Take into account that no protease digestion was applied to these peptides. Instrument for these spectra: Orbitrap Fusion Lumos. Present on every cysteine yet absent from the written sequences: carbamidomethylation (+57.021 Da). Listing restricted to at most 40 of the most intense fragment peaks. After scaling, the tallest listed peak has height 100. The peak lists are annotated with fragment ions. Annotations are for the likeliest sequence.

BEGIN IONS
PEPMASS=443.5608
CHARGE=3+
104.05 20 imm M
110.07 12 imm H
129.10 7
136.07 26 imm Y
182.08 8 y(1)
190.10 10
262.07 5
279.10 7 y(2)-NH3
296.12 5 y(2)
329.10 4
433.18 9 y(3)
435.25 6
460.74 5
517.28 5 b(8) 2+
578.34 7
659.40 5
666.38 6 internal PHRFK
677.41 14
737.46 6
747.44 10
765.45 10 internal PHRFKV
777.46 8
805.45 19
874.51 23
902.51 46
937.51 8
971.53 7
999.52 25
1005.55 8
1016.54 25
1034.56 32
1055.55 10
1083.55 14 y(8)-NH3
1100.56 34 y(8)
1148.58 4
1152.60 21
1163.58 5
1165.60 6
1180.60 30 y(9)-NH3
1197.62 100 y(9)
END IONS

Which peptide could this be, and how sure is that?
1) MPHRFKVHNY | 99%

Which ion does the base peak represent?
What appears at m/z 1197.62 is y(9), namely the last 9 residues (PHRFKVHNY), charge 1+.